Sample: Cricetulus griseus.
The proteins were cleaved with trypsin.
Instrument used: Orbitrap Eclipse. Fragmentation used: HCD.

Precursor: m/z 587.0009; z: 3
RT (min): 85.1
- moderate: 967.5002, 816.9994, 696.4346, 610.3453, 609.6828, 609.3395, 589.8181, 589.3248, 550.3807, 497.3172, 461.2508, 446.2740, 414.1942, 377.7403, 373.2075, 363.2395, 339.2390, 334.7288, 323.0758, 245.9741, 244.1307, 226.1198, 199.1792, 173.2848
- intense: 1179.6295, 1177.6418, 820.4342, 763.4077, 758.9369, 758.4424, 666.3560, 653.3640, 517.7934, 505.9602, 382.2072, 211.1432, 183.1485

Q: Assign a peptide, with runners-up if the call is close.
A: SGVPLKPLFGPGYTGIR
Confidence: very strong

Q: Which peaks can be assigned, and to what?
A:
m/z 446.27: y(4)
m/z 609.34: y(5)
m/z 666.36: y(6)
m/z 763.41: y(7)
m/z 382.21: y(7)(2+)
m/z 820.43: y(8)
m/z 967.50: y(9)
m/z 1177.64: y(11)
m/z 589.32: y(11)(2+)
m/z 653.36: y(12)(2+)
m/z 758.44: y(14)(2+)
m/z 505.96: y(14)(3+)
m/z 244.13: b(3)
m/z 373.21: y(7)-18(2+)
m/z 226.12: b(3)-18
m/z 183.15: int PL-28
m/z 211.14: int PL
m/z 339.24: int PLK